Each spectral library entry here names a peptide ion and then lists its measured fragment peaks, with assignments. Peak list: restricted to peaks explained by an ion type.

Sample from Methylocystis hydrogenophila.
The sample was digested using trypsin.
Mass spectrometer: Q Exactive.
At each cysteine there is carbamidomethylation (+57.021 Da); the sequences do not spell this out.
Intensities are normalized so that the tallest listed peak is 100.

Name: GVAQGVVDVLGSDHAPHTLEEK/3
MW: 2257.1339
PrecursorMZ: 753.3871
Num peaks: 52
157.097 49 b2
186.087 4 internal QG
200.103 36 internal AQ
215.103 5 internal VD
228.134 21 b3
256.166 3 internal GVV
257.124 14 internal AQG
258.146 6 y2-H2O
276.155 11 y2
285.156 10 internal QGV
314.172 9 internal VVD
328.198 9 a4
339.166 5 b4-NH3
356.192 11 b4
371.193 10 internal GVVD
384.227 4 internal QGVV
387.188 6 y3-H2O
405.197 8 y3
484.284 7 a6
495.257 4 b6-NH3
512.284 4 b6
518.284 9 y4
531.274 6 y9^2
619.329 10 y5
660.812 19 y12^2
708.349 4 y13-H2O^2
717.355 24 y13^2
756.388 4 y6
766.888 24 y14^2
815.401 7 y15-H2O^2
824.402 39 y15^2
835.425 4 y7-H2O
853.441 49 y7
864.928 9 y16-H2O^2
873.936 70 y16^2
923.470 19 y17^2
924.477 23 y8
942.973 10 y18-H2O^2
951.981 100 y18^2
1007.013 5 y19-H2O^2
1007.500 25 y19-NH3^2
1016.009 10 y19^2
1042.515 3 y20-H2O^2
1051.531 29 y20^2
1061.538 15 y9
1176.564 7 y10
1263.597 7 y11
1302.618 4 y12-H2O
1320.619 30 y12
1433.699 15 y13
1532.774 4 y14
1647.791 5 y15
Assignment confidence: firm, 99%

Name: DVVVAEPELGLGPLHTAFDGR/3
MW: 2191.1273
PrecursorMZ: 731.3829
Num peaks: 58
171.113 7 internal VA
171.149 12 internal VV-CO
173.092 2 internal TA
175.119 4 y1
187.108 60 a2
199.108 7 internal EP-CO
199.144 13 internal VV
201.087 6 internal AE
215.103 78 b2
227.103 19 internal EP
232.140 46 y2
243.134 2 internal EL
270.180 8 internal VVA
300.155 6 internal VAE
314.171 67 b3
340.187 12 internal PEL
347.167 12 y3
397.207 7 internal VAEP
399.224 3 internal VVAE
413.239 18 b4
427.181 3 internal AEPE
456.282 2 a5
484.275 9 b5
494.235 6 y4
507.263 3 y9^2
510.294 5 internal PELGL
535.772 9 y10^2
565.271 8 y5
567.314 3 internal PELGLG
592.315 5 y11^2
611.820 2 y12-H2O^2
613.319 3 b6
620.824 13 y12^2
666.320 15 y6
668.363 2 y13-H2O^2
677.367 20 y13^2
710.370 3 b7
741.890 5 y14^2
781.410 9 y15-H2O^2
790.415 100 y15^2
803.379 11 y7
845.930 17 y16-H2O^2
854.936 11 y16^2
881.450 3 y17-H2O^2
890.455 31 y17^2
916.468 2 y8
930.984 2 y18-H2O^2
939.989 18 y18^2
989.523 5 y19^2
1013.515 24 y9
1052.530 2 y10-H2O
1070.537 41 y10
1122.600 2 b11
1183.618 7 y11
1240.642 27 y12
1353.729 7 y13
1482.768 3 y14
1579.821 8 y15
Assignment confidence: firm, 99%